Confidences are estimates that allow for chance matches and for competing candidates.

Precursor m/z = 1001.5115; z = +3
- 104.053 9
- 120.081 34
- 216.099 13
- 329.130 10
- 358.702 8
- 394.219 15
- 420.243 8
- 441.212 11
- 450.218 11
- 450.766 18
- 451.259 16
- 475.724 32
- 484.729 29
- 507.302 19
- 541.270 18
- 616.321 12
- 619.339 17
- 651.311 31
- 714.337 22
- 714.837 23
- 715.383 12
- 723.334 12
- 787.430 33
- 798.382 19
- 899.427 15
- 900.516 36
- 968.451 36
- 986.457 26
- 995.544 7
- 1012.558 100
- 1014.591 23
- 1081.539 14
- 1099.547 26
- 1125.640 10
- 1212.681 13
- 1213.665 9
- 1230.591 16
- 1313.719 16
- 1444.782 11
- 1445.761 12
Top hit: (tmtpro)-DAC(cam)FTSLMNTLMTSLPSLVQQQGR (0.99)
PTMs: a TMTpro tag on the N-terminus and carbamidomethylation on C3
Elemental formula: C121[13C]7H213N33[15N]2O41S3
Calculated monoisotopic mass: 3001.4996 Da
Error: +4.4 ppm
Matched intensity: 53%
Backbone bonds with an ion: 14 of 23
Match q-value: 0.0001
From protein: Neurochondrin (Ncdn, Q9Z0E0)
Residues the ladder does not order: A2-C3, N9-L11, P16-L18, Q20-R24
Assignments:
104.053 → immonium M
120.081 → immonium F
216.099 → internal-NT
420.243 → b1
616.321 → y5
651.311 → b3
715.383 → y6
798.382 → b4
899.427 → b5
968.451 → b6-H2O
986.457 → b6
995.544 → y9-NH3
1012.558 → y9
1081.539 → b7-H2O
1099.547 → b7
1125.640 → y10
1212.681 → y11
1230.591 → b8
1313.719 → y12
1444.782 → y13

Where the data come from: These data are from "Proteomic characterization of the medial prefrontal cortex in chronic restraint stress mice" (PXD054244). The sample was sourced from Mus musculus. The sample: material: medial prefrontal cortex. Enzyme: trypsin. The measurements were made on Orbitrap Fusion Lumos.